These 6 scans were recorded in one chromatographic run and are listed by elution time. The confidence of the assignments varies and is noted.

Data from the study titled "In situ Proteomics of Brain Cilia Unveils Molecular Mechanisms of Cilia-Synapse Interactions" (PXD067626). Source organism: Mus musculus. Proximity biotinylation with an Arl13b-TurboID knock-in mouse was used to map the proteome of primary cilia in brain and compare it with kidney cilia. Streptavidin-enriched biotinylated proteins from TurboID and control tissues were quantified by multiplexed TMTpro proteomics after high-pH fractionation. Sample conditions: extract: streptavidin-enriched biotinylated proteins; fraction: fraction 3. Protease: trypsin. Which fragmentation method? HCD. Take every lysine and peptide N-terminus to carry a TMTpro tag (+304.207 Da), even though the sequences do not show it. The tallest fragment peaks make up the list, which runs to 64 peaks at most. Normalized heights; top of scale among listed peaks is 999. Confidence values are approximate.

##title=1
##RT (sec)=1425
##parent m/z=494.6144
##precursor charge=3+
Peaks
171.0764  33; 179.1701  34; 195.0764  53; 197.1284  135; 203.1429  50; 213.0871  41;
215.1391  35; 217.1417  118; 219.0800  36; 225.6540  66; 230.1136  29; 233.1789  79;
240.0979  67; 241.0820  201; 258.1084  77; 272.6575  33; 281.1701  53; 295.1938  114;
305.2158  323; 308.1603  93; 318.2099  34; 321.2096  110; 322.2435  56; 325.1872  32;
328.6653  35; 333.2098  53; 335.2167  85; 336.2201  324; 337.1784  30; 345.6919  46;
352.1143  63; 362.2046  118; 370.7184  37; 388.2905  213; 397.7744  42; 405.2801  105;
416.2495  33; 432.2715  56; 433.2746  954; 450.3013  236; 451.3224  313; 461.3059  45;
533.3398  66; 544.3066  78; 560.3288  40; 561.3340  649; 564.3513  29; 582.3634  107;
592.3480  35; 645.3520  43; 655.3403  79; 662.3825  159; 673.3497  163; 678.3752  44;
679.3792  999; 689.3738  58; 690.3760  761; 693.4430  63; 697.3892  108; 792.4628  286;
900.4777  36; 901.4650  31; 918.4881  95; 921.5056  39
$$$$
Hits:
1. QQEID[Dehydrated]MK (confidence 85%)
Mass error: +0.6 ppm; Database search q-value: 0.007
Peaks accounted for: 230.1136 is QE-CO internal; 240.0979 is QE-H2O internal; 258.1084 is QE internal; 305.2158 is whole tag; 405.2801 is a1; 433.2746 is b1; 451.3224 is y1; 533.3398 is a2; 544.3066 is b2-NH3; 561.3340 is b2; 564.3513 is y2-H2O; 582.3634 is y2; 662.3825 is a3; 673.3497 is b3-NH3; 679.3792 is y3; 690.3760 is b3; 792.4628 is y4; 900.4777 is b5; 921.5056 is y5

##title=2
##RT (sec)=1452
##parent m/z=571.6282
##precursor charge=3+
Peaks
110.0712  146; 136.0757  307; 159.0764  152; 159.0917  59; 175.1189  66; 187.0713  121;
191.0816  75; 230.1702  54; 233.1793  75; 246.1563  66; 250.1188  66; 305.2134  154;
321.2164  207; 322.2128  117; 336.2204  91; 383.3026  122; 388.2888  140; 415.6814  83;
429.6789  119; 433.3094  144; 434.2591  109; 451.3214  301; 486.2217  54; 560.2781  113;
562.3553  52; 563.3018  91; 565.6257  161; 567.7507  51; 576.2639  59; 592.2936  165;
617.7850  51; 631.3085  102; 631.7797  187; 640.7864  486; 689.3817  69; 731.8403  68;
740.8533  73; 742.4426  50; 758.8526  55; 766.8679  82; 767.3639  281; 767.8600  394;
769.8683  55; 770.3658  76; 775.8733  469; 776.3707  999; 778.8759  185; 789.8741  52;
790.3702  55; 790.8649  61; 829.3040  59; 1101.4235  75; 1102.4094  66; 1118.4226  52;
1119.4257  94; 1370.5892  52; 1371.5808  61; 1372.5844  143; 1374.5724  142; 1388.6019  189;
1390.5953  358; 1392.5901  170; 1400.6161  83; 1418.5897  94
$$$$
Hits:
1. EEQELYQK and a calcium ion in place of two protons (+37.947 Da), position not fixed by the fragments (confidence 30%)
Peaks accounted for: 136.0757 is immonium Y; 305.2134 is whole tag; 433.3094 is y1-H2O; 434.2591 is b1; 451.3214 is y1; 562.3553 is y2-NH3; 563.3018 is b2; 565.6257 is precursor-H2O 3+; 631.3085 is y7-H2O 2+; 742.4426 is y3

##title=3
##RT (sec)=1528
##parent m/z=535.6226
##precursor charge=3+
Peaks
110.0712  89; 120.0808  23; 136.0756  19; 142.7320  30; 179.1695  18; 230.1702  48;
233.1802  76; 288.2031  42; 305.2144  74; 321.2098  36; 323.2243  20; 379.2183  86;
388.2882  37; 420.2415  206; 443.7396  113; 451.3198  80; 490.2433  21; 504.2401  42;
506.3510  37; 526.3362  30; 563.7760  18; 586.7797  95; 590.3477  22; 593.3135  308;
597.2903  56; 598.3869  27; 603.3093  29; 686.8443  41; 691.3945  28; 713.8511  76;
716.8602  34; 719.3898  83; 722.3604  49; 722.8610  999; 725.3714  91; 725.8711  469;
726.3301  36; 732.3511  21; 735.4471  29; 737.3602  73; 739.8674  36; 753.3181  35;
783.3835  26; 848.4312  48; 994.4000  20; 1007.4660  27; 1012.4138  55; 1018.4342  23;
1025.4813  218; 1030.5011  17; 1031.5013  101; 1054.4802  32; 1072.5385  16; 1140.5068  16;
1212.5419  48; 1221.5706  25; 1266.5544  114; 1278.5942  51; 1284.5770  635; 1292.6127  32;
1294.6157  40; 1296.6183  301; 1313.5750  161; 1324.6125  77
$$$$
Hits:
1. DLGEEHFK, carrying a sodium ion in place of a proton (+21.982 Da) at an undetermined site (confidence 90%)
Peaks accounted for: 110.0712 is immonium H; 120.0808 is immonium F; 305.2144 is whole tag; 420.2415 is b1; 443.7396 is y4 2+; 451.3198 is y1; 504.2401 is b6 2+; 590.3477 is b3; 593.3135 is y7 2+; 598.3869 is y2; 691.3945 is a4; 719.3898 is b4; 735.4471 is y3; 1007.4660 is b6; 1072.5385 is y6

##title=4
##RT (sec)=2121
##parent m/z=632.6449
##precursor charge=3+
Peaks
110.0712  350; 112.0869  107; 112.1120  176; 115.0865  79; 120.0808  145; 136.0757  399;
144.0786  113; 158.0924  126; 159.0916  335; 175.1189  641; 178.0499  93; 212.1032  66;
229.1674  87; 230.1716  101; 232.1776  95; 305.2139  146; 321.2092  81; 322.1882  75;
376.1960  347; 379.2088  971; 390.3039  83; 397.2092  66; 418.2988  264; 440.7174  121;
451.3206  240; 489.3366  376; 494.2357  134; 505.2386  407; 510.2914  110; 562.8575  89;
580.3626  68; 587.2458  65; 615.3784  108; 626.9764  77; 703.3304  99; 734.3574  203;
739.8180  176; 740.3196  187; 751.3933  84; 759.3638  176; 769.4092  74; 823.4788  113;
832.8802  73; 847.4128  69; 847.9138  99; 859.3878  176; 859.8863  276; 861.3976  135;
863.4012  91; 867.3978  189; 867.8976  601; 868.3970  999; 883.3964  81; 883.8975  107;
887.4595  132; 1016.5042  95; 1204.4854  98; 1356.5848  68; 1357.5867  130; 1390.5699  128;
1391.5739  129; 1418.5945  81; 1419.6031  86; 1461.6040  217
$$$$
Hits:
1. IAWD[Dehydrated]DEETRDGFR (confidence 45%)
2. IAWDD[Dehydrated]EETRDGFR (confidence 45%)
Peaks accounted for (top candidate): 112.0869 is immonium R-NH3; 120.0808 is immonium F; 158.0924 is y1-NH3; 159.0916 is immonium W; 175.1189 is y1; 305.2139 is whole tag; 322.1882 is y2; 376.1960 is y6 2+; 379.2088 is y3; 390.3039 is a1; 418.2988 is b1; 440.7174 is y7 2+; 489.3366 is b2; 494.2357 is y4; 505.2386 is y8 2+; 734.3574 is y6-NH3; 739.8180 is y12 2+; 740.3196 is y12 2+ 13C; 759.3638 is b10 2+; 863.4012 is y7-NH3; 887.4595 is b5; 1016.5042 is b6; 1204.4854 is y10-NH3; 1390.5699 is y11-NH3; 1391.5739 is y11-NH3 13C; 1461.6040 is y12-NH3

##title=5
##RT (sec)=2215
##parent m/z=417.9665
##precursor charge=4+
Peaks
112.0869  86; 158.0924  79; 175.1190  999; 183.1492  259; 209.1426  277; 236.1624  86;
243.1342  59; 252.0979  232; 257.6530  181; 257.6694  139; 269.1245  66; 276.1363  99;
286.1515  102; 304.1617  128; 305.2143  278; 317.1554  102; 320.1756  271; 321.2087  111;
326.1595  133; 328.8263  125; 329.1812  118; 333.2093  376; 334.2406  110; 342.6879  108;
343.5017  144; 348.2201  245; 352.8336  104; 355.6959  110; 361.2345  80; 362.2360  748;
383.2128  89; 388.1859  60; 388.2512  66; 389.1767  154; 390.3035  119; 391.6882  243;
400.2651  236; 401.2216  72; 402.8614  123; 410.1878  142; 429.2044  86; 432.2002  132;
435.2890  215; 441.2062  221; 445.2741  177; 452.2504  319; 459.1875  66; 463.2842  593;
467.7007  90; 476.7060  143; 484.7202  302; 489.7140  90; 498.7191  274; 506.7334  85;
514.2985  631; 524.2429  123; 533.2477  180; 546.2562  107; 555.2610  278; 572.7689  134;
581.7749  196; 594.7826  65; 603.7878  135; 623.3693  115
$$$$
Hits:
1. GTPLDTEVPLER plus a calcium ion in place of two protons (+37.947 Da), site not determined (confidence 90%)
Peaks accounted for: 112.0869 is immonium R-NH3; 158.0924 is y1-NH3; 175.1190 is y1; 243.1342 is LE internal; 257.6530 is y4 2+; 286.1515 is y2-H2O; 304.1617 is y2; 305.2143 is whole tag; 334.2406 is a1; 362.2360 is b1; 432.2002 is y7-H2O 2+; 435.2890 is a2; 441.2062 is y7 2+; 445.2741 is b2-H2O; 463.2842 is b2; 489.7140 is y8-H2O 2+; 498.7191 is y8 2+; 514.2985 is y4; 546.2562 is y9-H2O 2+; 555.2610 is y9 2+; 594.7826 is y10-H2O 2+; 603.7878 is y10 2+

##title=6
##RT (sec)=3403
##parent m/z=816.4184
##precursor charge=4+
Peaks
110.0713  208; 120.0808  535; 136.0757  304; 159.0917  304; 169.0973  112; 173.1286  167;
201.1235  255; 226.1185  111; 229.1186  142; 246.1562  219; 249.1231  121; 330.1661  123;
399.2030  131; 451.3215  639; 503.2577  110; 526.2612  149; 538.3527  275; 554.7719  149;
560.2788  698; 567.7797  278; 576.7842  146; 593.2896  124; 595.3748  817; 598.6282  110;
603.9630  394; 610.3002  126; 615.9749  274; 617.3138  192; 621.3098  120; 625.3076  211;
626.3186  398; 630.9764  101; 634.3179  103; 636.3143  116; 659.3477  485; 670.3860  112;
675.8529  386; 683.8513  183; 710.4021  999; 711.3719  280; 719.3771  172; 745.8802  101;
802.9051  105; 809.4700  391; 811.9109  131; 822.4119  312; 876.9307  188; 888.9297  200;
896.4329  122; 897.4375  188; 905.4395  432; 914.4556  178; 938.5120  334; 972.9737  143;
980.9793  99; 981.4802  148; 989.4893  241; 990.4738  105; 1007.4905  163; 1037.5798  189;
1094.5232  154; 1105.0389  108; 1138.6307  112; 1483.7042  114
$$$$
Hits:
1. LHDEDHTVVASNNGP[Oxidation]AFTVEVDGSK (confidence 30%)
Peaks accounted for: 110.0713 is immonium H; 120.0808 is immonium F; 173.1286 is TV-CO internal; 201.1235 is TV internal; 229.1186 is VE internal; 249.1231 is FT internal; 330.1661 is TVE internal; 451.3215 is y1; 526.2612 is b6 2+; 538.3527 is y2; 567.7797 is b7-H2O 2+; 576.7842 is b7 2+; 595.3748 is y3; 598.6282 is b14 3+; 617.3138 is b8-H2O 2+; 626.3186 is b8 2+; 636.3143 is b15 3+; 670.3860 is b3; 675.8529 is b9 2+; 710.4021 is y4; 711.3719 is b10 2+; 745.8802 is b11-H2O 2+; 802.9051 is b12-H2O 2+; 809.4700 is y5; 811.9109 is b12 2+; 888.9297 is b14-NH3 2+; 897.4375 is b14 2+; 914.4556 is b5; 938.5120 is y6; 980.9793 is b16-NH3 2+; 981.4802 is b16-NH3 2+ 13C; 989.4893 is b16 2+; 1037.5798 is y7; 1105.0389 is b18-NH3 2+; 1138.6307 is y8